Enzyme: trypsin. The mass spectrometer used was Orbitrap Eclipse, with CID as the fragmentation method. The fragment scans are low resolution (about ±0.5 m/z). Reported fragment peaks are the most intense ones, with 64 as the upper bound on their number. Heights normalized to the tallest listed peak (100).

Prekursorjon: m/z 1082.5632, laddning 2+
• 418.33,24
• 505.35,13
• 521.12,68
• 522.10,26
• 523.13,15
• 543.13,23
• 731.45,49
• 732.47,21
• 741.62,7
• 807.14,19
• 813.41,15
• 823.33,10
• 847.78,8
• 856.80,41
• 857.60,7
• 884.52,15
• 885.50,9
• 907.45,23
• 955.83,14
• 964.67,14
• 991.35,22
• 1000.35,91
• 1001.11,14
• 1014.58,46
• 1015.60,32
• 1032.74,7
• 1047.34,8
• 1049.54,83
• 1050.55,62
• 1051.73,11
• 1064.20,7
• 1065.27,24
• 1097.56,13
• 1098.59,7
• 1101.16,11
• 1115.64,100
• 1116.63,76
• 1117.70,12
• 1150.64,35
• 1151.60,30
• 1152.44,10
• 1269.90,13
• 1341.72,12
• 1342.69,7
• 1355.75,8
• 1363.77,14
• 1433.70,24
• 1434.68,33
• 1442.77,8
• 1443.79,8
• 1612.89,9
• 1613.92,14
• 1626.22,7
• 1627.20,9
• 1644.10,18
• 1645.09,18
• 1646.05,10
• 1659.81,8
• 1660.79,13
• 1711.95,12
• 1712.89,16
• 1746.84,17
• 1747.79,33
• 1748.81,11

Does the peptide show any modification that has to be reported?
Yes - a TMTpro tag on the N-terminus.

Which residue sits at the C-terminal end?
Phenylalanine (F)

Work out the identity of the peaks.
y8+ 823.33
y10+ +PE 1049.54
y11+ +T 1150.64
y13+ +PW 1433.70
y15+ +PE 1659.81
y16+ +S 1746.84
b1+ +[TMTpro]-L 418.33
b2+ +S 505.35
b4+ +PE 731.45
b6+ +PW 1014.58
b7+ +T 1115.64
b9+ +PE 1341.72
b10+ +T 1442.77
b12+ +GL 1612.89
b13+ +V 1711.95
b7-H2O+ 1097.56
b4+ 13C 732.47
b6+ 13C 1015.60
y10+ 13C 1050.55
b7+ 13C 1116.63
y11+ 13C 1151.60
b9+ 13C 1342.69
b10+ 13C 1443.79

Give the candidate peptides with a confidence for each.
1. [TMTpro]-LSPEPWTPETGLVTDAF (very high, 99%)

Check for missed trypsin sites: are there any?
Zero.

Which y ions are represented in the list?
y8, y10, y11, y13, y15 and y16.